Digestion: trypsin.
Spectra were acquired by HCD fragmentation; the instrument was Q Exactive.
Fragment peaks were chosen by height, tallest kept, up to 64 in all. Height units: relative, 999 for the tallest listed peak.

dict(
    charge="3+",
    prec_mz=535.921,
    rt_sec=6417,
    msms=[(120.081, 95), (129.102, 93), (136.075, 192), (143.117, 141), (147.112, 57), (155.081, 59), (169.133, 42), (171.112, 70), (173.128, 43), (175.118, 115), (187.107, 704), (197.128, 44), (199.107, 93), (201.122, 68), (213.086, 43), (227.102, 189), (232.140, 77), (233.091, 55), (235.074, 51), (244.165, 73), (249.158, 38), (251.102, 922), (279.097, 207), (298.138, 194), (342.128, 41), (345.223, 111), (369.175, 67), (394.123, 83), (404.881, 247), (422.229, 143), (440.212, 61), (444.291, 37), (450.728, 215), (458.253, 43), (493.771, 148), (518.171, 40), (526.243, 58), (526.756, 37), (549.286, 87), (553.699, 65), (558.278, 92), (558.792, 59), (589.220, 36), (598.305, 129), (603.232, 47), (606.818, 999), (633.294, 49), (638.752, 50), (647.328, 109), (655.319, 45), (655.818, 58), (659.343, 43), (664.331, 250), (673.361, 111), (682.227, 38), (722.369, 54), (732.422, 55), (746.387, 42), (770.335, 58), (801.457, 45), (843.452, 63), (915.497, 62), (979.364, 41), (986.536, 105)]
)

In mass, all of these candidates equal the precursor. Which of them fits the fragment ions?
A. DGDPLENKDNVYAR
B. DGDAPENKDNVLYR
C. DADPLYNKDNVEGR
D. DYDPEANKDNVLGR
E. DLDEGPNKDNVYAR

Best fit: D
A count of matched b and y ions gives 1 for A, 1 for B, 2 for C, 14 for D and 1 for E.

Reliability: 0.99
Fragment ions: 606.818 y11++ | 251.102 a2 | 664.331 y12++ | 404.881 y11+++ | 279.097 b2 | 298.138 int PEA | 136.075 imm. Y | 227.102 int PE | 493.771 y9++ | 143.117 int LG-CO | 598.305 y11-NH3++ | 175.118 y1 | 673.361 y6 | 345.223 y3 | 986.536 y9 | 199.107 int PE-CO | 549.286 y10-H2O++ | 394.123 b3 | 232.140 y2 | 171.112 int LG | 915.497 y8 | 655.818 y12-NH3++ | 801.457 y7 | 213.086 int DP | 458.253 y8++ | 342.128 int DPE | 444.291 y4